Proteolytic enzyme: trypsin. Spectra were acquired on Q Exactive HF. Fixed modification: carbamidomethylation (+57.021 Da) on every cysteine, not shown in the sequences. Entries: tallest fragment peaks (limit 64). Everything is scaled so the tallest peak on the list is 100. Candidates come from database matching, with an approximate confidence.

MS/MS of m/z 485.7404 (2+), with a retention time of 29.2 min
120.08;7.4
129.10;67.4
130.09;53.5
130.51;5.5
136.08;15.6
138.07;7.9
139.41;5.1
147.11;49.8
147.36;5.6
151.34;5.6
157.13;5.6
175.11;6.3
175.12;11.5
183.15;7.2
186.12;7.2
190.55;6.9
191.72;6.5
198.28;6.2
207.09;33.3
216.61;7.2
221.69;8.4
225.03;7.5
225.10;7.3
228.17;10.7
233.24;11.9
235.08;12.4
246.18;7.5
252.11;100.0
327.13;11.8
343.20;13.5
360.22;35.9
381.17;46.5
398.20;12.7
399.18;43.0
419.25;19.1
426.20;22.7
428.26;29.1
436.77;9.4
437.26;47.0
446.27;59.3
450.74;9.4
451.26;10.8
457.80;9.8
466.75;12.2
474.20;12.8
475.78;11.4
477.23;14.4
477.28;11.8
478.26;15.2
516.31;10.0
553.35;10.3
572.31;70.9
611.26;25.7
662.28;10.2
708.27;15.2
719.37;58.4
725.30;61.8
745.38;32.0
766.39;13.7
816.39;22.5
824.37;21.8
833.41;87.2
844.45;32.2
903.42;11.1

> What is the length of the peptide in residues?
A total of 8 residues.

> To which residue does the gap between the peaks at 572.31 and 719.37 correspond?
A gap of 147.06 fits phenylalanine (F), residue mass 147.07.

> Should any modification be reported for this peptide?
Nope.

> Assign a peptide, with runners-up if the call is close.
HNFPDNVK
Est. probability: 0.99

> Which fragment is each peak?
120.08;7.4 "immonium F"
129.10;67.4 "y1-H2O"
130.09;53.5 "y1-NH3"
130.51;5.5 "unassigned"
136.08;15.6 "unassigned"
138.07;7.9 "unassigned"
139.41;5.1 "unassigned"
147.11;49.8 "y1"
147.36;5.6 "unassigned"
151.34;5.6 "unassigned"
157.13;5.6 "unassigned"
175.11;6.3 "unassigned"
175.12;11.5 "unassigned"
183.15;7.2 "unassigned"
186.12;7.2 "unassigned"
190.55;6.9 "unassigned"
191.72;6.5 "unassigned"
198.28;6.2 "unassigned"
207.09;33.3 "unassigned"
216.61;7.2 "unassigned"
221.69;8.4 "unassigned"
225.03;7.5 "unassigned"
225.10;7.3 "unassigned"
228.17;10.7 "y2-H2O"
233.24;11.9 "unassigned"
235.08;12.4 "b2-NH3"
246.18;7.5 "y2"
252.11;100.0 "b2"
327.13;11.8 "int. PDN"
343.20;13.5 "y3-NH3"
360.22;35.9 "y3"
381.17;46.5 "b3-H2O"
398.20;12.7 "unassigned"
399.18;43.0 "b3"
419.25;19.1 "unassigned"
426.20;22.7 "int. PDNV"
428.26;29.1 "unassigned"
436.77;9.4 "unassigned"
437.26;47.0 "unassigned"
446.27;59.3 "unassigned"
450.74;9.4 "unassigned"
451.26;10.8 "unassigned"
457.80;9.8 "unassigned"
466.75;12.2 "unassigned"
474.20;12.8 "int. NFPD"
475.78;11.4 "unassigned"
477.23;14.4 "prec-NH3^2"
477.28;11.8 "unassigned"
478.26;15.2 "unassigned"
516.31;10.0 "unassigned"
553.35;10.3 "unassigned"
572.31;70.9 "y5"
611.26;25.7 "b5"
662.28;10.2 "unassigned"
708.27;15.2 "b6-NH3"
719.37;58.4 "y6"
725.30;61.8 "b6"
745.38;32.0 "unassigned"
766.39;13.7 "unassigned"
816.39;22.5 "y7-NH3"
824.37;21.8 "b7"
833.41;87.2 "y7"
844.45;32.2 "unassigned"
903.42;11.1 "unassigned"

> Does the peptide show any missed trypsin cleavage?
None present.

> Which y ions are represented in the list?
y1, y2, y3, y5, y6 and y7.